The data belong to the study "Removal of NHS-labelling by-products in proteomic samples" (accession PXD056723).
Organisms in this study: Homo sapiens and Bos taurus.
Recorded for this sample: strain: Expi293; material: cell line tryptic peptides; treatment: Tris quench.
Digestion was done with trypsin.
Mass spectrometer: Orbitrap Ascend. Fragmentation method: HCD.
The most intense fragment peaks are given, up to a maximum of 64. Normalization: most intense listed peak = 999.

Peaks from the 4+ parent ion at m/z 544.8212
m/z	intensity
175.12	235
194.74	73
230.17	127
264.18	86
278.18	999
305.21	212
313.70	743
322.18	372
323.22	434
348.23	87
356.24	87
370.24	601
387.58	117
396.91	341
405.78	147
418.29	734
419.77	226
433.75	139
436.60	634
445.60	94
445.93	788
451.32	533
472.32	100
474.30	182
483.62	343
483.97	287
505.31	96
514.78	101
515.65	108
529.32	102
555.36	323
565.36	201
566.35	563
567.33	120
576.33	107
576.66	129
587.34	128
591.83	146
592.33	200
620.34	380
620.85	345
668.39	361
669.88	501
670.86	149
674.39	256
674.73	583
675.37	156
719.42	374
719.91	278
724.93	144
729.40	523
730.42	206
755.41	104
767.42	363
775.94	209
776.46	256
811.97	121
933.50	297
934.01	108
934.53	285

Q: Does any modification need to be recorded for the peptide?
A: Yes, specifically a TMTpro tag on the N-terminus.

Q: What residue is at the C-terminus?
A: Arginine, i.e. R.

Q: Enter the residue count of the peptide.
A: Number of residues: 18.

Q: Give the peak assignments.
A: 175.12 = y1; 472.32 = y4; 587.34 = y5; 591.83 = y11++; 620.34 = y12++; 669.88 = y13++; 719.42 = y14++; 775.94 = y15++; 418.29 = b1; 555.36 = b2; 278.18 = b2++; 313.70 = b3++; 370.24 = b4++; 419.77 = b5++; 767.42 = y15-NH3++; 322.18 = int. HAL; 305.21 = cleaved tag; 592.33 = y11++ 13C

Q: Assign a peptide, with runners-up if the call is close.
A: (tmtpro)-LHALVVGPGLGRDDALLR 99%

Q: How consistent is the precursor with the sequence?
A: Compared with the calculated m/z (544.8276), the error amounts to -11.7 ppm.

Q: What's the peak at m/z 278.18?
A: The ion b2++ accounts for m/z 278.18: the first 2 residues (LH), charge 2+.

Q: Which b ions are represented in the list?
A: b1, b2, b3, b4 and b5.

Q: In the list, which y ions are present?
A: y1, y4, y5, y11, y12, y13, y14 and y15.